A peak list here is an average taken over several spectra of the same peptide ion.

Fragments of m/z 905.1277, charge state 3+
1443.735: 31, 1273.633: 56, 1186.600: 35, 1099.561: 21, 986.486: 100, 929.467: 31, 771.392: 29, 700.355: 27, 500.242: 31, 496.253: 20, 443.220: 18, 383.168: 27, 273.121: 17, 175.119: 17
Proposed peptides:
  GAGSGALSGAGISGGGIGLSSLGGTASIGHMR (0.90)
Modifications: none | Formula: C111H189N37O40S | Source protein: Desmoglein-1 (DSG1, Q02413) | Order not fixed by the main ion series: G1-S4, G5-S13, G14-I17, G18-L19, L22-G23, G24-T25, S27-I28, H30-M31
What each peak is: y(1) = 175.119, y(3) = 443.220, y(4) = 500.242, y(6) = 700.355, y(7) = 771.392, y(9) = 929.467, y(11) = 1099.561, y(12) = 1186.600, y(13) = 1273.633, y(15) = 1443.735, b(4) = 273.121, b(13) = 986.486, b(6)-H2O = 383.168, b(7)-H2O = 496.253

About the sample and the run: Taxon: Homo sapiens. Fragmentation was done with HCD.